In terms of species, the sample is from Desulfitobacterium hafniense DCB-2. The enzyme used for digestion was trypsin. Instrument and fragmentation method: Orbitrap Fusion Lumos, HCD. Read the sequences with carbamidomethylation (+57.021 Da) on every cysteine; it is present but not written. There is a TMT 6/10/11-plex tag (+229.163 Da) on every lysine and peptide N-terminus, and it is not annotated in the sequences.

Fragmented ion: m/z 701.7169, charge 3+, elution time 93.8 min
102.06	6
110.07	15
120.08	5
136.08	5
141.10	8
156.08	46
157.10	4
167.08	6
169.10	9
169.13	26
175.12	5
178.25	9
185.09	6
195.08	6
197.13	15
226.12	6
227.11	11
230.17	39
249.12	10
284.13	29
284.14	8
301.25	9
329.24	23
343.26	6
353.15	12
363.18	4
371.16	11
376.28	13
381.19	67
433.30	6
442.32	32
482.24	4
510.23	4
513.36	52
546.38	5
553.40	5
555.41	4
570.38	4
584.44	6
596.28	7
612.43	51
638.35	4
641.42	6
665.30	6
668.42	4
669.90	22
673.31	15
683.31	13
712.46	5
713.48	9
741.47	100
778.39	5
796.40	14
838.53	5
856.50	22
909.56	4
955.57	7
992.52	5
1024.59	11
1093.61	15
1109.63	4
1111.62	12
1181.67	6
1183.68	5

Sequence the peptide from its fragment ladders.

The precursor ion at m/z 701.7169 carries charge 3+, so its neutral mass is 2102.129 Da.

In the y series, reading runs from the C-terminus and begins at water plus a proton (19.018):
y1 156.08: +137.06 = H
y2 227.11: +71.03 = A
y3 284.14: +57.03 = G
y4 381.19: +97.05 = P
y5 482.24: +101.05 = T
y? 596.28: +114.04 = a gap consistent with N, or G + G
y? 683.31: +87.03 = S
y? 796.40: +113.09 = L/I
y? 992.52: +196.12 = perhaps P + V (order unknown)
The last y ion falls 1110.62 short of MH+, which corresponds to an unread stretch

The b series is read from the N-terminus and starts from a proton (1.007):
b1 329.24: +328.23 = V with the terminal +229.16
b2 442.32: +113.08 = L/I
b3 513.36: +71.04 = A
b4 612.43: +99.07 = V
b5 741.47: +129.04 = E
b6 838.53: +97.06 = P
b7 909.56: +71.03 = A
b8 1024.59: +115.03 = D
b9 1111.62: +87.03 = S

So far the sequence reads VLAVEPADS{196.12}LS{114.04}TPGAH, with masses in place of the unread parts. Each L may be isoleucine.

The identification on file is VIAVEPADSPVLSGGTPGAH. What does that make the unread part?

PV accounts for the 196.12 gap (calc. 196.121).
GG accounts for the 114.04 gap (calc. 114.043).
Total: 2102.121 Da calculated, 2102.129 Da from the precursor.

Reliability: 99%
Ions assigned:
- y1, 156.08
- y2, 227.11
- y3, 284.14
- y4, 381.19
- y5, 482.24
- y7, 596.28
- y8, 683.31
- y9, 796.40
- y11, 992.52
- b1, 329.24
- b2, 442.32
- b3, 513.36
- b4, 612.43
- b5, 741.47
- b6, 838.53
- b7, 909.56
- b8, 1024.59
- b9, 1111.62
- y4-H2O, 363.18
- y8-H2O, 665.30
- y9-H2O, 778.39
- b9-H2O, 1093.61
- a1, 301.25
- a4, 584.44
- a5, 713.48
- internal-PA-CO, 141.10
- internal-SP-CO, 157.10
- internal-SP-H2O, 167.08
- internal-PA, 169.10
- internal-PV-CO, 169.13
- internal-SP, 185.09
- internal-PV, 197.13
- internal-PGA, 226.12
- internal-PAD, 284.13
- internal-PADS, 371.16
- imm. E, 102.06
- imm. H, 110.07
- cleaved tag, 230.17